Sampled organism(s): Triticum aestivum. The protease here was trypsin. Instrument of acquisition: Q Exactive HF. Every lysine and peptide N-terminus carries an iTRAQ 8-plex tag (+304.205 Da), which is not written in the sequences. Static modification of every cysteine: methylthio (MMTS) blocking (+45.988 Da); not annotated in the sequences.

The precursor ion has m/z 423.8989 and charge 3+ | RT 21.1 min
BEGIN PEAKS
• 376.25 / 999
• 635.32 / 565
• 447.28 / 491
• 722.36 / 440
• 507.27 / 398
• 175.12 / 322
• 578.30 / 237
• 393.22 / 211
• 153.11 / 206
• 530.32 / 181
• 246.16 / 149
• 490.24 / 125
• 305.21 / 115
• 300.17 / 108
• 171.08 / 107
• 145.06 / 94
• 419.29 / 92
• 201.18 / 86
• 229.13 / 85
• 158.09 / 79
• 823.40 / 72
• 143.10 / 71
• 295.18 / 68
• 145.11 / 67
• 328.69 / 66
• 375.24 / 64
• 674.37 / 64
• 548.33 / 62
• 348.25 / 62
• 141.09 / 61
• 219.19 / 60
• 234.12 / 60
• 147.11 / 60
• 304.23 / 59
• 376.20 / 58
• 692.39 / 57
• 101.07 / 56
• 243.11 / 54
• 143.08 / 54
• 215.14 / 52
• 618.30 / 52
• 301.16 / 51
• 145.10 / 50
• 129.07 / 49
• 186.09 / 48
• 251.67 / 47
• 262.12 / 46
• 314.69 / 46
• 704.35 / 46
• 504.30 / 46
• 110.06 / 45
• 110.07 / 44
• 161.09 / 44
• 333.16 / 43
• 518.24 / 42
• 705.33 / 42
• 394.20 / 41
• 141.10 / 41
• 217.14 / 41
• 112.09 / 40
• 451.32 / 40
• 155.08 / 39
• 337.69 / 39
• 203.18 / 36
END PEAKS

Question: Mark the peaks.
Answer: 175.12 (y1 +R) | 246.16 (y2 +A) | 393.22 (y3 +F) | 507.27 (y4 +N) | 578.30 (y5 +A) | 635.32 (y6 +G) | 722.36 (y7 +S) | 823.40 (y8 +T) | 376.25 (b1 +A) | 447.28 (b2 +A) | 548.33 (b3 +T) | 692.39 (b5 +SG) | 158.09 (y1-NH3) | 229.13 (y2-NH3) | 376.20 (y3-NH3) | 490.24 (y4-NH3) | 618.30 (y6-NH3) | 704.35 (y7-H2O) | 705.33 (y7-NH3) | 530.32 (b3-H2O) | 674.37 (b5-H2O) | 348.25 (a1) | 419.29 (a2) | 101.07 (GA-CO internal) | 129.07 (GA internal) | 145.06 (SG internal) | 186.09 (AN internal) | 234.12 (NF-CO internal) | 243.11 (GAN internal) | 262.12 (NF internal) | 333.16 (ANF internal) | 112.09 (imm R-NH3)

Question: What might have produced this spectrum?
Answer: AATSGANFAR 99%